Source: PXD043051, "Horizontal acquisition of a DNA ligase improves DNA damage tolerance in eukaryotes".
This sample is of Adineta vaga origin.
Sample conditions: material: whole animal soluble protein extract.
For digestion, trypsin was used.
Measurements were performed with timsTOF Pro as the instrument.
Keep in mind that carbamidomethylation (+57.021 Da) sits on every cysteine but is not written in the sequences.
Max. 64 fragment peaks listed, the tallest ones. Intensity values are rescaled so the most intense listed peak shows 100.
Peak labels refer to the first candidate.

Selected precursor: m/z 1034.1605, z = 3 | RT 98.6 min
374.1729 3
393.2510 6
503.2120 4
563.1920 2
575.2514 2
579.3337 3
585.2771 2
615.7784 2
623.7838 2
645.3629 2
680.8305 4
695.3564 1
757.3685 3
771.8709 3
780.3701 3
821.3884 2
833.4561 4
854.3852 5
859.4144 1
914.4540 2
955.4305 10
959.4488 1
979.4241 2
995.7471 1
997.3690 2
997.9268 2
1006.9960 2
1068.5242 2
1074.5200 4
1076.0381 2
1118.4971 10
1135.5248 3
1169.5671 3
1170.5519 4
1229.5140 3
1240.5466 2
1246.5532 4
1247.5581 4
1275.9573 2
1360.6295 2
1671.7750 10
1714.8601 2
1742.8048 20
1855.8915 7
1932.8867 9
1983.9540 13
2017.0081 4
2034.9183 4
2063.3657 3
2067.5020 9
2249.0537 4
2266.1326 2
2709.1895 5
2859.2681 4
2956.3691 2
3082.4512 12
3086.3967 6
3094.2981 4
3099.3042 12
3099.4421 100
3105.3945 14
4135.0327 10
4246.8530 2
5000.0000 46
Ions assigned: 393.25 is y3, 579.33 is y4, 854.39 is y6, 955.43 is y7, 1118.50 is y8, 1246.55 is y9, 623.78 is y9 2+, 780.37 is y12 2+, 1932.89 is y15, 1229.51 is y9-NH3, 1247.56 is y9 iso1
Peptide call: RYLPDFQFTPFEEAIQYTCDWFVK (fairly high)
Modified residues: only the fixed ones; Chemical formula: C148H202N32O40S; Mass error: +3.9 ppm; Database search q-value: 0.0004; Measured neutral mass: 3099.460 Da; Order not fixed by the main ion series: R1-T9, P10-E12, E13-I15, C19-D20, F22-K24